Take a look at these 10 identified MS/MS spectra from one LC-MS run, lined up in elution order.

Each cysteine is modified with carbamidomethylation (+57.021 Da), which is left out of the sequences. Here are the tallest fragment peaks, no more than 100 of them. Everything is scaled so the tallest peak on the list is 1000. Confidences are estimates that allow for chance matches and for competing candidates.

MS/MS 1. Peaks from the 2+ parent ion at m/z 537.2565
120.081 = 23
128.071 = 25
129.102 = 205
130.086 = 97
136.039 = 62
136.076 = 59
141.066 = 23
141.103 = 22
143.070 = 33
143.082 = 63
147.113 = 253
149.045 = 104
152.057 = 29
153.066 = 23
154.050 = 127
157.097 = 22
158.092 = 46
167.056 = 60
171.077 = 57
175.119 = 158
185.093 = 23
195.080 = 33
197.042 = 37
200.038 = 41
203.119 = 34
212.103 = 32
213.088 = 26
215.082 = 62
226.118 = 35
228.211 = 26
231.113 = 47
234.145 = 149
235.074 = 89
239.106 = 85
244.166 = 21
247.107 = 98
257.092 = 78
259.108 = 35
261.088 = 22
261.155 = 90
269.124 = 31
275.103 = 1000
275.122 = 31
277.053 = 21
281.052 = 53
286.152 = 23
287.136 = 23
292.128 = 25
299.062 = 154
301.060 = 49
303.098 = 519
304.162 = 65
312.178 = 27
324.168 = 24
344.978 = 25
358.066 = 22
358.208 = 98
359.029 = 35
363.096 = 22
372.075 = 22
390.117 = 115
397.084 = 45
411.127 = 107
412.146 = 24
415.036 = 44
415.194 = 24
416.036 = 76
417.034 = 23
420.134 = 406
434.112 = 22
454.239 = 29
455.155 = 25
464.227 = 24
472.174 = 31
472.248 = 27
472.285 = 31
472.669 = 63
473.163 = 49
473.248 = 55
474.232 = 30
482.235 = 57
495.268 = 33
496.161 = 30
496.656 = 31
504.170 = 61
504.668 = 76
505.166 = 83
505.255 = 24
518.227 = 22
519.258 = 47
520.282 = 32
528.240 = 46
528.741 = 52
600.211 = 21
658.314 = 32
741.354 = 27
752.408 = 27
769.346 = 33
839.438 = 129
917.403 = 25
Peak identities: y1 +K 147.113, y2 +N 261.155, y3 +P 358.208, y4 +H 495.268, y7 +ASV 752.408, y8 +S 839.438, b2 +SM[Oxidation] 235.074, y1-H2O 129.102, y1-NH3 130.086, b2-CH4SO 171.077, precursor-CH4SO(2+) 505.255, precursor-NH3(2+) 528.741
Potential peptides:
#1 SM[Oxidation]SASVHPNK - 90%
From protein: Serine/threonine-protein kinase MARK2 (MARK2, Q7KZI7); Order not fixed by the main ion series: S1-M2, A4-V6

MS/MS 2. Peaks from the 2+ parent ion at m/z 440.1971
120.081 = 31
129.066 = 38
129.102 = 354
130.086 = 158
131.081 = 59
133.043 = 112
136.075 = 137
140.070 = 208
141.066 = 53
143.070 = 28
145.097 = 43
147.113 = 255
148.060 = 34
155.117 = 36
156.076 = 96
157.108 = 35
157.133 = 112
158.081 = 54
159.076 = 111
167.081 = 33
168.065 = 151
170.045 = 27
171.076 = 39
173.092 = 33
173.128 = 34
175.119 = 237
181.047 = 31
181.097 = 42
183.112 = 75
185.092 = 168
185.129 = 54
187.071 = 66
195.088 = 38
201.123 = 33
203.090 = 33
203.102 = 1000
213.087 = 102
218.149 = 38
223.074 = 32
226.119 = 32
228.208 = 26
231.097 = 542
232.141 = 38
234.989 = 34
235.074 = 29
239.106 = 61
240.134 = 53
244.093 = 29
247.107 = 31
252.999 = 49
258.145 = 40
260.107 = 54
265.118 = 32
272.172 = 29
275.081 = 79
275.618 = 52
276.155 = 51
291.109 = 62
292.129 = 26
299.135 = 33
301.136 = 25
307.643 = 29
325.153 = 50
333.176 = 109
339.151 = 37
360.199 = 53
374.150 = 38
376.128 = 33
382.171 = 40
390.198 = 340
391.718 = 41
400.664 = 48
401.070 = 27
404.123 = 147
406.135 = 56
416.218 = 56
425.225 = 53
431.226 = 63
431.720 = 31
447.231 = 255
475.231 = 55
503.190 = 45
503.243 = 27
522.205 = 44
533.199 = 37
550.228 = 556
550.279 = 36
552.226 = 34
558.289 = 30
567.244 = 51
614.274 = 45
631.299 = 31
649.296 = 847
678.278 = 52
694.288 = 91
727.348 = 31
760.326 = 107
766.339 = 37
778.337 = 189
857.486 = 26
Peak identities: y1 +K 147.113, y2 +E 276.155, y3 +G 333.176, y4 +G 390.198, y5 +C 550.228, y5(2+) 275.618, y6 +V 649.296, y6(2+) 325.153, y7 +E 778.337, b2 +TE 231.097, y1-H2O 129.102, y1-NH3 130.086, y2-H2O 258.145, y5-NH3 533.199, y7-H2O 760.326, b2-H2O 213.087, a2 203.102, int(GE-CO) 159.076, int(GE) 187.071, int(GGE) 244.093, int(VC) 260.107, int(CGG) 275.081, int(VCGG) 374.150, int(CGGE) 404.123, imm(C(cam)) 133.043
Potential peptides:
#1 TEVCGGEK - 99%
From protein: Insulin-like growth factor 1 receptor (IGF1R, P08069); Order not fixed by the main ion series: none

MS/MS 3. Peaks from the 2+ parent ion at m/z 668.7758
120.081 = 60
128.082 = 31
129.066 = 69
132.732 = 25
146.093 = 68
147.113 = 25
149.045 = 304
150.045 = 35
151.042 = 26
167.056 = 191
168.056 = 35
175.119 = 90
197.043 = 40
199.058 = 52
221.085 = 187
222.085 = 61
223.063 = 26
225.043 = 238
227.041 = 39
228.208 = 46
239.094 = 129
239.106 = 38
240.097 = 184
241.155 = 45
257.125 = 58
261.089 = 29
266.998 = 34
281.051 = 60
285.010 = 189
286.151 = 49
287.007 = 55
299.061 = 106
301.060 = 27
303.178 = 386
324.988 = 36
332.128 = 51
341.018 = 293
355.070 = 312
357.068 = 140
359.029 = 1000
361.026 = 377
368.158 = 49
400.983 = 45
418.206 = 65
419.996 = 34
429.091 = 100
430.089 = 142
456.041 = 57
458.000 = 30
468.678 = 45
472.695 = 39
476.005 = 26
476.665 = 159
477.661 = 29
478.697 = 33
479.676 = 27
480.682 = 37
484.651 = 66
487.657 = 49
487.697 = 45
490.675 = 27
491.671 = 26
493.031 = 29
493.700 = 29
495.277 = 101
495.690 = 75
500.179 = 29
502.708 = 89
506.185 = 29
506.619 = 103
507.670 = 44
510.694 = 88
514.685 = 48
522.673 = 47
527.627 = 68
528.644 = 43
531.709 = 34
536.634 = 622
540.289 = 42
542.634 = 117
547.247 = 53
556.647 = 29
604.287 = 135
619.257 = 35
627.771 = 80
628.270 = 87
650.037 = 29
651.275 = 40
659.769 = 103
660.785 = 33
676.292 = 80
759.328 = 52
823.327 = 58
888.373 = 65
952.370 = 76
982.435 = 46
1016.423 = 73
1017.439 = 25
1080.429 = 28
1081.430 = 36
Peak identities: y1 +R 175.119, y2 +Q 303.178, y3 +D 418.206, y4 +E 547.247, y5 +E 676.292, y6 +M[Oxidation] 823.327, y7 +E 952.370, y8 +Q 1080.429, b2 +QQ 257.125, y2-NH3 286.151, y6-CH4SO 759.328, y7-CH4SO 888.373, y8-H2O(2+) 531.709, b2-NH3 240.097, b3-NH3 368.158, precursor-H2O(2+) 659.769, y8 13C 1081.430
Potential peptides:
#1 QQQEM[Oxidation]EEDQR - 90%
From protein: Focal adhesion kinase 1 (PTK2, Q05397); Order not fixed by the main ion series: none

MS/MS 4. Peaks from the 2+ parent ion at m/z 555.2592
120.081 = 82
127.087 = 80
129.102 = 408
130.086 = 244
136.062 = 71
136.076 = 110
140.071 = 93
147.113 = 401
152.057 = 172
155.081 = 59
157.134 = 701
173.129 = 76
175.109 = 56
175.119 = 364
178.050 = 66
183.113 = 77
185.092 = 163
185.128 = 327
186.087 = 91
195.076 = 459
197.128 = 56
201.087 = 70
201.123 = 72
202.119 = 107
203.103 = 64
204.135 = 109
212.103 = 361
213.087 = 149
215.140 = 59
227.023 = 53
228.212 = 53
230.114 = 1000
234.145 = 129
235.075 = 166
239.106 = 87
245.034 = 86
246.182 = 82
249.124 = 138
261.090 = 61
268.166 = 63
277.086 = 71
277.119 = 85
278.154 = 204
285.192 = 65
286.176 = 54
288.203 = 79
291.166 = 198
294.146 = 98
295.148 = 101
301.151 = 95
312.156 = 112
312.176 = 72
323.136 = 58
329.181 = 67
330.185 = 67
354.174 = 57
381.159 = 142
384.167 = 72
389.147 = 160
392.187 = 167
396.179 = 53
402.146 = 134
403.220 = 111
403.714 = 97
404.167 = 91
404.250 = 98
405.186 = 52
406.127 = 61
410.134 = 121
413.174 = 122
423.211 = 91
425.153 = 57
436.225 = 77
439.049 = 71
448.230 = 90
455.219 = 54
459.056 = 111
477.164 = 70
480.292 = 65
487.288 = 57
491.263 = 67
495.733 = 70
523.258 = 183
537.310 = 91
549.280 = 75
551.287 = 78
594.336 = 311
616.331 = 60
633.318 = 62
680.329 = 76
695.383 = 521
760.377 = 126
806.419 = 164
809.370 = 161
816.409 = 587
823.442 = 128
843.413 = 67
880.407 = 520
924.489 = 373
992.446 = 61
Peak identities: y1 +K 147.113, y2 +G 204.135, y3 +S 291.166, y4 +L 404.250, y5 +M[Oxidation] 551.287, y6 +E 680.329, y7 +E 809.370, y7(2+) 405.186, y8 +A 880.407, b2 +TQ 230.114, b3 +A 301.151, y1-H2O 129.102, y1-NH3 130.086, y5-CH4SO 487.288, y6-CH4SO 616.331, y7-H2O(2+) 396.179, y8-CH4SO 816.409, y9-H2O(2+) 495.733, b2-H2O 212.103, b2-NH3 213.087, a2 202.119, precursor-CH4SO(2+) 523.258, int(EEM[Oxidation]) 406.127, int(AEEM[Oxidation]) 477.164
Potential peptides:
#1 TQAEEM[Oxidation]LSGK - 99%
From protein: Phosphatidylinositol 3-kinase regulatory subunit beta (PIK3R2, O00459); Order not fixed by the main ion series: T1-Q2
Likely interfering peptide: ALTQTGGPHVK [z=2] - b2 185.128, y2 246.182, b3 286.176, y4 480.292, y6 594.336, y7 695.383, y8 823.442, y9 924.489

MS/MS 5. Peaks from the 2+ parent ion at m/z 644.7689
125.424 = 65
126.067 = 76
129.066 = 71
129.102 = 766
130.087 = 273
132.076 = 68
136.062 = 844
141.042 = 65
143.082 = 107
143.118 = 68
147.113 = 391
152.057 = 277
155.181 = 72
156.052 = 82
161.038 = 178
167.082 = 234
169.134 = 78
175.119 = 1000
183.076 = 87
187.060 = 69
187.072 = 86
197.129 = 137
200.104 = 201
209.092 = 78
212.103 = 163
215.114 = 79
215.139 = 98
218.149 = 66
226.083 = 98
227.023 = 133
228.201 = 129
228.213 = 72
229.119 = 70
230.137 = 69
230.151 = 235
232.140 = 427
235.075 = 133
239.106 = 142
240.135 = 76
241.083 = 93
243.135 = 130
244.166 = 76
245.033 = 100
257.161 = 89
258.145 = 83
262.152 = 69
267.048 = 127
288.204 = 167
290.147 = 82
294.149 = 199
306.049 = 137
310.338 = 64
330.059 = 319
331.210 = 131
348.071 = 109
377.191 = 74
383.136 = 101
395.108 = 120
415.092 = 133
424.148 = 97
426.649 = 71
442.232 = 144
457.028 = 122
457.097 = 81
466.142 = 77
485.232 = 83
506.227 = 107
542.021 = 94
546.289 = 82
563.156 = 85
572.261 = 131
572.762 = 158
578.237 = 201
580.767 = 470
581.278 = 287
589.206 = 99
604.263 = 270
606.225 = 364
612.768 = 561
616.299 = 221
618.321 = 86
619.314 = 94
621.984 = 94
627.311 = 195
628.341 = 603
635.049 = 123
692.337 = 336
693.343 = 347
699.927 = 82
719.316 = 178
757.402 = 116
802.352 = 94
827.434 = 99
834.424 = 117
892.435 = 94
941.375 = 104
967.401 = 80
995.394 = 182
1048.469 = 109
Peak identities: y1 +K 147.113, y2 +M[Oxidation] 294.149, y8 1048.469, b2 +[Gln->pyro-Glu]-QE 241.083, b5 +NNH 606.225, b6 +L 719.316, b8 +M[Oxidation]E 995.394, y1-H2O 129.102, y1-NH3 130.087, y2-CH4SO 230.151, y4-CH4SO 506.227, y5-CH4SO 619.314, y6-H2O 802.352, b5-NH3 589.206, a5 578.237, a8 967.401, precursor-CH4SO(2+) 612.768
Potential peptides:
#1 [Gln->pyro-Glu]-QENNHLM[Oxidation]EM[Oxidation]K - 90%
From protein: Rho-associated protein kinase 2 (ROCK2, O75116); Order not fixed by the main ion series: Q1-E2, N3-H5, M7-E8

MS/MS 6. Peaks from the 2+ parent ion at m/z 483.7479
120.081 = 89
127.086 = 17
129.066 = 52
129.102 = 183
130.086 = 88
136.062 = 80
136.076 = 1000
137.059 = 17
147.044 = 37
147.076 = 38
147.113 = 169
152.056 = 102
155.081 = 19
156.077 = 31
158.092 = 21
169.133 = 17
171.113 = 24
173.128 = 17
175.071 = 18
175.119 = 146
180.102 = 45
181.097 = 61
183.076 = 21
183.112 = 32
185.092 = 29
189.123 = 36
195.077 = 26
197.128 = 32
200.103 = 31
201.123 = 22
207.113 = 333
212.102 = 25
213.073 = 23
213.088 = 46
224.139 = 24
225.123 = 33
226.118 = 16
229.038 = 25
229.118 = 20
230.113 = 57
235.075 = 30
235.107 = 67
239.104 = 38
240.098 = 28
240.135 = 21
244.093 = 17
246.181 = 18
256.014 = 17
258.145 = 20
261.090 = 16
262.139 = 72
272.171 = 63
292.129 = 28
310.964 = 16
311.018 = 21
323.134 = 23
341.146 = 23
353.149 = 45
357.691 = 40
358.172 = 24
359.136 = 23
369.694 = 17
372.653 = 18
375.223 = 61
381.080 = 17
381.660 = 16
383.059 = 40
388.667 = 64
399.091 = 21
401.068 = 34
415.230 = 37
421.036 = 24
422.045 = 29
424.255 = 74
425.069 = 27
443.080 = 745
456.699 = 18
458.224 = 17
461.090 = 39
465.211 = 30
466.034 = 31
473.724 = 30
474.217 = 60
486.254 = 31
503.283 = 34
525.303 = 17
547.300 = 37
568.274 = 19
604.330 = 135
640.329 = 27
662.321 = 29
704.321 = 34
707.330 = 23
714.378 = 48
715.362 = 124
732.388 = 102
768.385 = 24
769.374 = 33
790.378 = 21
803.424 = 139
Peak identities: y1 +K 147.113, y2 +D 262.139, y3 +L 375.223, y4 +Q 503.283, y5 +T 604.330, y6 +Q 732.388, y7 +A 803.424, b2 +YA 235.107, y1-H2O 129.102, y1-NH3 130.086, y4-NH3 486.254, y6-H2O 714.378, y6-NH3 715.362, y6-H2O(2+) 357.691, a2 207.113, int(AQ) 200.103, int(LD-CO) 201.123, int(QT-H2O) 212.102, int(LD) 229.118, int(QT) 230.113, int(QTQ) 358.172, int(TQLD) 458.224, imm(Y) 136.076
Potential peptides:
#1 YAQTQLDK - 99%
From protein: Beclin-1 (BECN1, Q14457); Order not fixed by the main ion series: none

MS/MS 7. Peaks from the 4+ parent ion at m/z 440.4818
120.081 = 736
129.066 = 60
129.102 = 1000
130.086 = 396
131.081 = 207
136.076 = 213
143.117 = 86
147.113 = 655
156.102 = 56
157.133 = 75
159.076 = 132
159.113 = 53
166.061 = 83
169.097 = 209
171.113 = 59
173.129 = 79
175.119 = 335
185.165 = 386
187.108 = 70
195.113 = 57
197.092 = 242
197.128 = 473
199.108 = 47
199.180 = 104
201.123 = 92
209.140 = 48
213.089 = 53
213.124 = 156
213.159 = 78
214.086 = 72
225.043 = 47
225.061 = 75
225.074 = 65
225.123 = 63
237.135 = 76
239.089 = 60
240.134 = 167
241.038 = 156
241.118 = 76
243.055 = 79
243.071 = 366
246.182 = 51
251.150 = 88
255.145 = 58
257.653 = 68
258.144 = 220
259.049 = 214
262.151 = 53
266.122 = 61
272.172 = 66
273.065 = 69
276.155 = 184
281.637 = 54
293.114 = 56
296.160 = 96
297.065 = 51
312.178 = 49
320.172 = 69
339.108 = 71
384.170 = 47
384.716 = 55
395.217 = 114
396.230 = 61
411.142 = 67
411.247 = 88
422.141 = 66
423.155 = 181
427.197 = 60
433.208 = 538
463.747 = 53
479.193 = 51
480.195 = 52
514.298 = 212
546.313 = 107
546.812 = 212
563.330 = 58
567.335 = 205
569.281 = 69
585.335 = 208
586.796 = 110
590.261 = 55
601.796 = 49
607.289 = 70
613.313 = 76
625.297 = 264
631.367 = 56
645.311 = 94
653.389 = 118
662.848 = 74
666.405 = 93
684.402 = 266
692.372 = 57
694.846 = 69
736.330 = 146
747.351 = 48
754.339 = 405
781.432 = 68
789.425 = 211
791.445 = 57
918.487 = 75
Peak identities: y1 +R 175.119, y2 +H 312.178, y3 +V 411.247, y5 +GV 567.335, y6 +V 666.405, y7 +D 781.432, y8 +H 918.487, y10(2+) +HM[Oxidation] 601.796, y11(2+) +S 645.311, y12(2+) +V 694.846, b2 +LV 213.159, b12(2+) 625.297, y11-CH4SO(2+) 613.313, y12-CH4SO(2+) 662.848, a2 185.165
Potential peptides:
#1 LVSAVSHM[Oxidation]HDVGVVHR - 90%
From protein: Ribosomal protein S6 kinase alpha-5 (RPS6KA5, O75582); Order not fixed by the main ion series: L1-V2, S3-A4, H7-M8

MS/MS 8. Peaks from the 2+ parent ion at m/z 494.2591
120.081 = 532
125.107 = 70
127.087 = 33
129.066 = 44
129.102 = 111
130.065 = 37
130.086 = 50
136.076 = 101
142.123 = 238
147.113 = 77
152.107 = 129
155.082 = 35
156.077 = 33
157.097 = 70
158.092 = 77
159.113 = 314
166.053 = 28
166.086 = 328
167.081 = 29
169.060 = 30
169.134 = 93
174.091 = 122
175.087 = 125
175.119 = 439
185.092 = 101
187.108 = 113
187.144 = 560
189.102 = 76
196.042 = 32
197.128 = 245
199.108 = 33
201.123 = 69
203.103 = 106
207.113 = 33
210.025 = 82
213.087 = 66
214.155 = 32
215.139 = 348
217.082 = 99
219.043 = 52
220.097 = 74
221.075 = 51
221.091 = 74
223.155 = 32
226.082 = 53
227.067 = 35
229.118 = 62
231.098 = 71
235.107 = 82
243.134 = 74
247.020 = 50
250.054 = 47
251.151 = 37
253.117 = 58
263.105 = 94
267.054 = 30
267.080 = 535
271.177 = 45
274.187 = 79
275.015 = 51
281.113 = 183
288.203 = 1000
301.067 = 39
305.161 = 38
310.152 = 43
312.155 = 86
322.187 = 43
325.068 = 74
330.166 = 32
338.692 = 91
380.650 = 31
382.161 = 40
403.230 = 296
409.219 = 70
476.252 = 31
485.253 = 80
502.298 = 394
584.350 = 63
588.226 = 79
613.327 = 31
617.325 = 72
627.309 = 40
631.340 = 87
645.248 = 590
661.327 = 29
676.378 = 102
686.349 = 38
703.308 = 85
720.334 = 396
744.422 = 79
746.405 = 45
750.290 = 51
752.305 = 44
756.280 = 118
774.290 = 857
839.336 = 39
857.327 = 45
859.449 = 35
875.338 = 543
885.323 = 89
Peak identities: y1 +R 175.119, y2 +V 274.187, y3 +E 403.230, y4 +V 502.298, y5 +E 631.340, y6 +L 744.422, y7 +D 859.449, y1-NH3 158.092, y5-H2O 613.327, b2-H2O 226.082, b2-NH3 227.067, precursor-H2O(2+) 485.253
Potential peptides:
#1 QDLEVEVR - 90%
From protein: Extended synaptotagmin-2 (ESYT2, A0FGR8); Order not fixed by the main ion series: none

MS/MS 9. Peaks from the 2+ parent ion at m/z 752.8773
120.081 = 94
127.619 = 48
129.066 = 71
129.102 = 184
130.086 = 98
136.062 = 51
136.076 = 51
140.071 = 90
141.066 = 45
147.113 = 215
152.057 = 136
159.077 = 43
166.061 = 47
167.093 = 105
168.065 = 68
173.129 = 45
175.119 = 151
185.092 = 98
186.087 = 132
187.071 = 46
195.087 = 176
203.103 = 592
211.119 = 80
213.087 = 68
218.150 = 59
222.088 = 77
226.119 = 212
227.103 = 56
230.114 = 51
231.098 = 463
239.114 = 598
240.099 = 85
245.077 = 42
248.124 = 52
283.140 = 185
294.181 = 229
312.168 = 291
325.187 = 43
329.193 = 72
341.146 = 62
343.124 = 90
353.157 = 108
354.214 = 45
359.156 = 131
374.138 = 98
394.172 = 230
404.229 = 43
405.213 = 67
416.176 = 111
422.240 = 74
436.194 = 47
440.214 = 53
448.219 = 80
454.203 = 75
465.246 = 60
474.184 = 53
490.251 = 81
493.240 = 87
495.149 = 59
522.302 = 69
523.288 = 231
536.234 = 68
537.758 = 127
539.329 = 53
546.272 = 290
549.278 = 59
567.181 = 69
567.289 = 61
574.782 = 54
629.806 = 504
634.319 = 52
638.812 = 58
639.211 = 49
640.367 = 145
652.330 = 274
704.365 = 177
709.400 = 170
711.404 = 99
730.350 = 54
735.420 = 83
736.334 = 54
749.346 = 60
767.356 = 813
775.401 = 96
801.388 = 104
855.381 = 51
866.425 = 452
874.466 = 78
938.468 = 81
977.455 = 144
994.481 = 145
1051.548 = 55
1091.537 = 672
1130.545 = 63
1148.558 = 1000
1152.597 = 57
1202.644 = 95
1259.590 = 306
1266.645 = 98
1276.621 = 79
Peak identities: y1 +K 147.113, y2 +A 218.150, y6 704.365, y7 +A 775.401, y8 +Y 938.468, y9 +L 1051.548, y10 +T 1152.597, y11 +N 1266.645, b2 +TH 239.114, b3 +N 353.157, b4 +T 454.203, b5 +L 567.289, b6 +Y 730.350, b7 +A 801.388, y1-H2O 129.102, y1-NH3 130.086, y6-CH4SO 640.367, y7-CH4SO 711.404, y8-CH4SO 874.466, y11-CH4SO 1202.644, b4-H2O 436.194, b5-H2O 549.278, a2 211.119, imm(Y) 136.076
Potential peptides:
#1 THNTLYAPEM[Oxidation]LAK - 99%
From protein: Exportin-5 (XPO5, Q9HAV4); Order not fixed by the main ion series: T1-H2, P8-L11
Likely interfering peptide: TEQGPQVDETQFK [z=2] - b2 231.098, y2 294.181, b3 359.156, b4 416.176, y3 422.240, y4 523.288, y5 652.330, y6 767.356, b8 855.381, y7 866.425, y8 994.481, y9 1091.537, y10 1148.558, y11 1276.621

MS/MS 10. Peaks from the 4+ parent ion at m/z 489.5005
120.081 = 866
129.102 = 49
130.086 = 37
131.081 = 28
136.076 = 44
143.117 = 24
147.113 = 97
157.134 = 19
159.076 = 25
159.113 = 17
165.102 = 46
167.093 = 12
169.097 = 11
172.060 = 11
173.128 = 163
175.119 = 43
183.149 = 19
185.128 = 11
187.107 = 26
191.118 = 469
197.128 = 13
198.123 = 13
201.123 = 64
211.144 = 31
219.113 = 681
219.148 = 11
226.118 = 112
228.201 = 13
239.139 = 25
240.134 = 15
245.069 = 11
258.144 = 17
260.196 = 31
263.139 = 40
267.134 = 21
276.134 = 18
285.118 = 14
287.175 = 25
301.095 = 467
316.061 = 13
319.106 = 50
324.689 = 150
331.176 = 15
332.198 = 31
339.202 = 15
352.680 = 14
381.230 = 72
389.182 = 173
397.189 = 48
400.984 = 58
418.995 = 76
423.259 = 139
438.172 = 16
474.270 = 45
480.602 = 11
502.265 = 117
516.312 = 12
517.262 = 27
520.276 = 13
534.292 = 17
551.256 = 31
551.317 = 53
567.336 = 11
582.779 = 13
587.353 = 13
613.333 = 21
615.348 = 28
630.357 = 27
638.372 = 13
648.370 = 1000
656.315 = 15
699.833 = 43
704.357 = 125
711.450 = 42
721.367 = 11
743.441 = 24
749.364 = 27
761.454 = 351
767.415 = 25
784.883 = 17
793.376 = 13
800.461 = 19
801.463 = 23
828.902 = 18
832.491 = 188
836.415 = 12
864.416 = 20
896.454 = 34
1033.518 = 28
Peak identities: y1 +R 175.119, y5 567.336, y6 +A 638.372, y7 +E 767.415, y8 +E 896.454, y9 +H 1033.518, y9(2+) 517.262, y10(2+) +M 582.779, y11(2+) +F 656.315, y12(2+) +S 699.833, y13(2+) +V 749.364, y14(2+) +A 784.883, b2 +SL 201.123, a2 173.128, imm(F) 120.081
Potential peptides:
#1 SLVSAVSFMHEEAGVVHR - 99%
From protein: Ribosomal protein S6 kinase alpha-4 (RPS6KA4, O75676); Order not fixed by the main ion series: S1-L2, V3-S4, G14-H17
Likely interfering peptide: FALPQYLK [z=2] - y1 147.113, b2 219.113, y2 260.196, b3 332.198, y3 423.259, y4 551.317, y5 648.370, y6 761.454, y7 832.491

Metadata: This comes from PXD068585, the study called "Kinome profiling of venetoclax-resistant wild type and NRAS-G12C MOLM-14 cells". The sample analysed here came from Homo sapiens. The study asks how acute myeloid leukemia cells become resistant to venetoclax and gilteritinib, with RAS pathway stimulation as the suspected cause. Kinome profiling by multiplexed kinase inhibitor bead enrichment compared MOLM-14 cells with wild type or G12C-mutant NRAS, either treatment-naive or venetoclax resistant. Proteins were cut into peptides with trypsin. Fragmentation: HCD; instrument: Q Exactive HF.